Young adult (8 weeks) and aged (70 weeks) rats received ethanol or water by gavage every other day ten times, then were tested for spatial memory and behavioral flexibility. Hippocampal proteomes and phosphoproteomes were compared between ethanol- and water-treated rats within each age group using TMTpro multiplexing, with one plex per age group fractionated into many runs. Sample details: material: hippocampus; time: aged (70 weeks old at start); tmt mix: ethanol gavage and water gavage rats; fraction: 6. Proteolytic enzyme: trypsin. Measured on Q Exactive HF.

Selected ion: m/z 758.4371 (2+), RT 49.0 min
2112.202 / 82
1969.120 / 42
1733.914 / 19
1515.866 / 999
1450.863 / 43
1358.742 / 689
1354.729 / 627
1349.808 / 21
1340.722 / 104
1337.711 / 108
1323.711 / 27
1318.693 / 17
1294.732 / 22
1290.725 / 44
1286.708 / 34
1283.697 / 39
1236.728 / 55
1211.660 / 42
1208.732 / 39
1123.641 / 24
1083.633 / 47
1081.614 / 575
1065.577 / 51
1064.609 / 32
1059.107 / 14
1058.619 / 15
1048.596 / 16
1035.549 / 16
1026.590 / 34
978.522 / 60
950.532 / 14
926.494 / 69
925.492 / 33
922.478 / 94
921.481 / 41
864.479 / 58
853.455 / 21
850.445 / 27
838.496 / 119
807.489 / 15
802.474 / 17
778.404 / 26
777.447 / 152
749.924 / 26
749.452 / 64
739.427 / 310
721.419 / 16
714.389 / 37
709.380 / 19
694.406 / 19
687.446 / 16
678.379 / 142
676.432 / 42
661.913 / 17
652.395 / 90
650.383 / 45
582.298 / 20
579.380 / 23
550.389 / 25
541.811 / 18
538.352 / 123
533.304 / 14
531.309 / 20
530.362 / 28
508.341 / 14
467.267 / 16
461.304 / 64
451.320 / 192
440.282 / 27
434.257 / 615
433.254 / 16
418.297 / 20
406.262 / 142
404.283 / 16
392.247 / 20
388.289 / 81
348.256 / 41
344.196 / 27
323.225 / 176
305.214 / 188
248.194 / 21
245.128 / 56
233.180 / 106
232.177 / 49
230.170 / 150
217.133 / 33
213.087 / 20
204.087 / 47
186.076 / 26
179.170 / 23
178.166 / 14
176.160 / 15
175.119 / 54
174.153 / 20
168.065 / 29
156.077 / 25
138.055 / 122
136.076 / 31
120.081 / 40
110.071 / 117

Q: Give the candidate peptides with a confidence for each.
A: {"[+304.2071]-EPFVSNSK[+304.2071]": "99%"}

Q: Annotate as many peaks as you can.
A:
120.08	imm(F)
305.21	cleaved tag
344.20	int PFV
406.26	a1
434.26	b1
451.32	y1
531.31	b2
533.30	y7-NH3++
538.35	y2
541.81	y7++
650.38	a3
652.40	y3
678.38	b3
721.42	y4-H2O
739.43	y4
749.45	a4
749.92	precursor-NH3++
777.45	b4
838.50	y5
864.48	b5
950.53	a6
978.52	b6
1064.61	y7-H2O
1515.87	precursor

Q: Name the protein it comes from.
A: Son of sevenless homolog 1 (Drosophila) (Sos1, A6H9Q3), residues 228 to 235.